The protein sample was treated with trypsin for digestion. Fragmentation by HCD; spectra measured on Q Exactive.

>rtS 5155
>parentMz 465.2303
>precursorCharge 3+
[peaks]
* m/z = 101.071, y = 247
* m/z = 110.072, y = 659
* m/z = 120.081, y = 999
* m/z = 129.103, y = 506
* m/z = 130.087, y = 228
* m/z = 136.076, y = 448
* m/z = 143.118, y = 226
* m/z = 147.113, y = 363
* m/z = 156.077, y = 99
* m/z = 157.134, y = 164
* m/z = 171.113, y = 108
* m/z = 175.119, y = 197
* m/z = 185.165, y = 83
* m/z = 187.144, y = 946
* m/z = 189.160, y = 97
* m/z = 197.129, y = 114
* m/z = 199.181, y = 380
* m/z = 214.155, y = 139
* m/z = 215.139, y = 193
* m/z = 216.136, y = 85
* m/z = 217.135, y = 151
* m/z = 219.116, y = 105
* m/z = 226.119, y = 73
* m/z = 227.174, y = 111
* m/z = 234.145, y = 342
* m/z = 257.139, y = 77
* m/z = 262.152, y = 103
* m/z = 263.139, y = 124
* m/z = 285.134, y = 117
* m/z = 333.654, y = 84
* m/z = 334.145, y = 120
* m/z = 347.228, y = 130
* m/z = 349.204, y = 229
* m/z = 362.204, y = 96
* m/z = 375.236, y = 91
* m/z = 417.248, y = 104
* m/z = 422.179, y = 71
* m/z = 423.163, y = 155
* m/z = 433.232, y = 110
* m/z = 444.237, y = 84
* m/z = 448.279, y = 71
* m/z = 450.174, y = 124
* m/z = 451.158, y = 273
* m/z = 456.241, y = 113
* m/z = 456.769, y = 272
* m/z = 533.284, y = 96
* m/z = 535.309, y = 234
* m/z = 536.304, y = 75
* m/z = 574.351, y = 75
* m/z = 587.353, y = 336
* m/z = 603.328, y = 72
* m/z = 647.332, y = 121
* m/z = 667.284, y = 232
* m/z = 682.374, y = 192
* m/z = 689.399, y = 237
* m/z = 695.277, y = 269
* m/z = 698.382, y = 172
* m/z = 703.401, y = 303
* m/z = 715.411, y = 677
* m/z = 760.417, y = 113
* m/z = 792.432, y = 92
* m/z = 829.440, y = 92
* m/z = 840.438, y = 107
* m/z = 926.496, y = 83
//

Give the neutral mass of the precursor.
The m/z less the proton mass (1.00728), all multiplied by 3, is 1392.669 Da.

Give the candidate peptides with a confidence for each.
QSDHPFFSTISK (confidence 0.99)

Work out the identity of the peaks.
- 101.071: a1+
- 110.072: imm(H)
- 120.081: imm(F)
- 129.103: y1-H2O+
- 130.087: y1-NH3+
- 147.113: y1+
- 216.136: y2-H2O+
- 234.145: y2+
- 347.228: y3+
- 448.279: y4+
- 450.174: b4-H2O+
- 451.158: b4-NH3+
- 535.309: y5+
- 682.374: y6+
- 695.277: b6-NH3+
- 829.440: y7+
- 926.496: y8+